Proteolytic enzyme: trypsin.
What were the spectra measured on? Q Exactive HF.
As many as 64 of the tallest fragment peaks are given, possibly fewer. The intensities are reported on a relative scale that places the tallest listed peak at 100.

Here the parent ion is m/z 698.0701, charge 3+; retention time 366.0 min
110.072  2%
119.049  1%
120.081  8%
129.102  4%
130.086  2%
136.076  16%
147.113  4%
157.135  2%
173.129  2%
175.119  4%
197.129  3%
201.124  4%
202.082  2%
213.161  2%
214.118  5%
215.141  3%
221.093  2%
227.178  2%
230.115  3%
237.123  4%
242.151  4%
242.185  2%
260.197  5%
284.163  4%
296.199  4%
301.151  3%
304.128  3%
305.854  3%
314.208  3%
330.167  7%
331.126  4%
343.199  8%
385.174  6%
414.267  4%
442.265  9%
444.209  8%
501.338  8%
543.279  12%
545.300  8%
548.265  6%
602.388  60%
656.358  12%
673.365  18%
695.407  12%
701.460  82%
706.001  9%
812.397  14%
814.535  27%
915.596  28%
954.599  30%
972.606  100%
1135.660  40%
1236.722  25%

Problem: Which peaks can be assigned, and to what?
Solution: [(147.113, "y1 +K"), (260.197, "y2 +L"), (501.338, "y4 +QL"), (602.388, "y5 +T"), (701.460, "y6 +V"), (814.535, "y7 +L"), (915.596, "y8 +T"), (972.606, "y9 +G"), (1135.660, "y10 +Y"), (1236.722, "y11 +T"), (214.118, "b2 +VN"), (301.151, "b3 +S"), (543.279, "b5 +EL"), (656.358, "b6 +L"), (129.102, "y1-H2O"), (130.086, "y1-NH3"), (242.185, "y2-H2O"), (954.599, "y9-H2O"), (173.129, "int. LS-CO"), (197.129, "int. LT-H2O"), (201.124, "int. LS"), (202.082, "int. NS"), (213.161, "int. LV"), (215.141, "int. LT"), (221.093, "int. YG"), (227.178, "int. LL"), (230.115, "int. TQ"), (242.151, "int. QL"), (296.199, "int. LLS-H2O"), (314.208, "int. LLS"), (330.167, "int. SEL"), (331.126, "int. NSE"), (343.199, "int. TQL"), (442.265, "int. LVTQ"), (444.209, "int. NSEL"), (136.076, "Y immonium")]

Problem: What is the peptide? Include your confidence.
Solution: VNSELLSLTYGTLVTQLLK - 99%

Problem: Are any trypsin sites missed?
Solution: None present.